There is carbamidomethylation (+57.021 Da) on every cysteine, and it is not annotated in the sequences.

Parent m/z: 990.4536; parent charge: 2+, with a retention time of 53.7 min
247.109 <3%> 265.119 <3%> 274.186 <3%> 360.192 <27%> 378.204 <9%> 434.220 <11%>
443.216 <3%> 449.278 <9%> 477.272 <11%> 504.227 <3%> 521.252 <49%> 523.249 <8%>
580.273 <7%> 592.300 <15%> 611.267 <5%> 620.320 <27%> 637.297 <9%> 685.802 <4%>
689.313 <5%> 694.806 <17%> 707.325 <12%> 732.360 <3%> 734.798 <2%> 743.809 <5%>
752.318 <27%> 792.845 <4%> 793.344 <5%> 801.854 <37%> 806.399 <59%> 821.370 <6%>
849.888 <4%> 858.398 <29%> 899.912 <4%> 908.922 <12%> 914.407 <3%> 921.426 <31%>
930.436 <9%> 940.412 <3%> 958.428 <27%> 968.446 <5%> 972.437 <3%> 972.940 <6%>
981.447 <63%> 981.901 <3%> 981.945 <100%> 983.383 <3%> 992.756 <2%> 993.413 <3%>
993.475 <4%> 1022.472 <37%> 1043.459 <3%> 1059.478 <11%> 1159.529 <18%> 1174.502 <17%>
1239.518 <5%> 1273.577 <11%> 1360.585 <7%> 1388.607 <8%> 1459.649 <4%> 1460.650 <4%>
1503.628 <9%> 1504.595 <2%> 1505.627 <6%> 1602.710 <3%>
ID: YTIVDDNHTDWVSCVR
Match confidence: 99%
Mods: only the fixed ones
Elemental formula: C85H126N24O29S
Intensity explained: 92%
Bonds covered: 14 of 15
Observed mass: 1978.893 Da
Matched peaks: 247.11 = b2-18 | 265.12 = b2 | 274.19 = y2 | 360.19 = b3-18 | 378.20 = b3 | 434.22 = y3 | 443.22 = int IVDD | 449.28 = a4 | 477.27 = b4 | 504.23 = y4-17 | 521.25 = y4 | 580.27 = y9^2+ | 592.30 = b5 | 620.32 = y5 | 637.30 = y10^2+ | 685.80 = y11-18^2+ | 689.31 = b6-18 | 694.81 = y11^2+ | 707.33 = b6 | 743.81 = y12-17^2+ | 752.32 = y12^2+ | 792.85 = y13-18^2+ | 793.34 = y13-17^2+ | 801.85 = y13^2+ | 806.40 = y6 | 821.37 = b7 | 849.89 = y14-17^2+ | 858.40 = y14^2+ | 899.91 = y15-18^2+ | 908.92 = y15^2+ | 921.43 = y7 | 930.44 = a8 | 940.41 = b8-18 | 958.43 = b8 | 981.45 = p-18^2+ | 981.95 = p-17^2+ | 1022.47 = y8 | 1059.48 = b9 | 1159.53 = y9 | 1174.50 = b10 | 1273.58 = y10 | 1360.59 = b11 | 1388.61 = y11 | 1459.65 = b12 | 1460.65 = b12 iso1 | 1503.63 = y12 | 1602.71 = y13

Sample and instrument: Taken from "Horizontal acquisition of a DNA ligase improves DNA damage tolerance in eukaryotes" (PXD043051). The sample was taken from Adineta vaga. Recorded for this sample: material: whole animal soluble protein extract. The protease used was trypsin. Spectrometer: timsTOF Pro.